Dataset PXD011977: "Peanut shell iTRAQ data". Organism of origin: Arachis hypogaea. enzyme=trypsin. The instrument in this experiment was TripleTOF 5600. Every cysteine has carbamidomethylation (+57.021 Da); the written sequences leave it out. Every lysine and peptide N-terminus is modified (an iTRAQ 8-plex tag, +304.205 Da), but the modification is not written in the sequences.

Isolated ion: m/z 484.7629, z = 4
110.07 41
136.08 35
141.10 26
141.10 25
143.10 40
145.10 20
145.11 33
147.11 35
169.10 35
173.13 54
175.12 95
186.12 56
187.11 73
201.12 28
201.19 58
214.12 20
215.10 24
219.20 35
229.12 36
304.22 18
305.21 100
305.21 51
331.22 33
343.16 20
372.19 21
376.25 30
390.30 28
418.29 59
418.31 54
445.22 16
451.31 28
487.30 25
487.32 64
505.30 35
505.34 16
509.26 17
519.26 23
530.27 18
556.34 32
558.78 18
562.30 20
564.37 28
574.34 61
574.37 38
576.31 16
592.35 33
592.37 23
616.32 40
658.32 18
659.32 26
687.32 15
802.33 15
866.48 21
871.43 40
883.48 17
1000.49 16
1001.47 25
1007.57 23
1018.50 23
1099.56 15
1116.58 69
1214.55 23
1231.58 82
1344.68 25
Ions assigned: 175.12 -> y1 +R, 331.22 -> y2 +R, 509.26 -> y8^2, 1116.58 -> y9 +V, 558.78 -> y9^2, 418.31 -> b1 +L, 505.34 -> b2 +S, 592.35 -> b3 +S, 658.32 -> y5-NH3, 871.43 -> y7-NH3, 1000.49 -> y8-NH3, 1099.56 -> y9-NH3, 487.32 -> b2-H2O, 574.34 -> b3-H2O, 390.30 -> a1, 564.37 -> a3, 343.16 -> internal NVE, 305.21 -> cleaved tag, 659.32 -> y5-NH3+i
Sequence: LSSINVENVETNRR picked at isotope +1
ID confidence: low
Other contenders: LSSINVENVETN[+0.9840]RR - very low; LSSIN[+0.9840]VENVETNRR - very low
Protein match: Fructose-bisphosphate aldolase (Ahy_A07g032979, T2B9M0)
Organism: Arachis hypogaea
Measured neutral mass: 1935.022 Da (M+1 peak)